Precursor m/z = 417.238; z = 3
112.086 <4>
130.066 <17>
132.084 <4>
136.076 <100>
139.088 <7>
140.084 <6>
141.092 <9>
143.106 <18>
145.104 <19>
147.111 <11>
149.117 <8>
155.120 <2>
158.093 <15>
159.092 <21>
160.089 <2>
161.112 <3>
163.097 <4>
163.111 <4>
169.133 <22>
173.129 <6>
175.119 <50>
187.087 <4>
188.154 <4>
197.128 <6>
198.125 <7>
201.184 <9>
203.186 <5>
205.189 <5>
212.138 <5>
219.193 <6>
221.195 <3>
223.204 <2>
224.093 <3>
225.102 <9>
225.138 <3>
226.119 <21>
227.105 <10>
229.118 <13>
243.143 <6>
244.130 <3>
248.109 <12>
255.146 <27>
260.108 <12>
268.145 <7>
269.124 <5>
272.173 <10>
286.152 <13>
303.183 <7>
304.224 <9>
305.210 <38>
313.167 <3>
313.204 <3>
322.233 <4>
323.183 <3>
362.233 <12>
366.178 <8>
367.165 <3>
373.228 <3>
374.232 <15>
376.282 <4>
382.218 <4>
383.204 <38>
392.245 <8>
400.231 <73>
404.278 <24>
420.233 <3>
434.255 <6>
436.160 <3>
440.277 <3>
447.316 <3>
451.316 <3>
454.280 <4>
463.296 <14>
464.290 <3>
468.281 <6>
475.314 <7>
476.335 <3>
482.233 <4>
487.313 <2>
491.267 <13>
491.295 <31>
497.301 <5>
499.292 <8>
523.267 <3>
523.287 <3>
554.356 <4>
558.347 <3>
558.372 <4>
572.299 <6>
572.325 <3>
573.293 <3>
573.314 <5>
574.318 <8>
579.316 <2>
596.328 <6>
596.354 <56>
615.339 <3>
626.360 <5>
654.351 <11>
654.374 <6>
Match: [iTRAQ8plex]-WYPVPQR
Reliability: 99%
Lower-ranked matches: none
Mods: an iTRAQ 8-plex tag on the N-terminus | Elemental formula: C53[13C]7H88N15[15N]O13 | Backbone bonds with an ion: 6 of 6 | Observed mass: 1248.692 Da
Peak annotations: 112.086 immonium R-NH3; 136.076 immonium Y; 158.093 y1-NH3+; 159.092 immonium W; 169.133 int. PV-CO; 175.119 y1+; 197.128 int. PV; 198.125 int. PQ-CO; 226.119 int. PQ; 286.152 y2-NH3+; 303.183 y2+; 382.218 y3-H2O+; 383.204 y3-NH3+; 400.231 y3+; 463.296 a1+; 491.295 b1+; 499.292 y4+; 579.316 y5-NH3+; 596.354 y5+; 626.360 a2+; 654.351 b2+

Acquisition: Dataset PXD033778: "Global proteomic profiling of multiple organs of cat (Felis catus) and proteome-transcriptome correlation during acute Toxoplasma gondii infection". Source species: Felis catus. Recorded for this sample: time: 7 days post-infection. Digestion enzyme: trypsin. The experiment used TripleTOF 5600 as its mass spectrometer.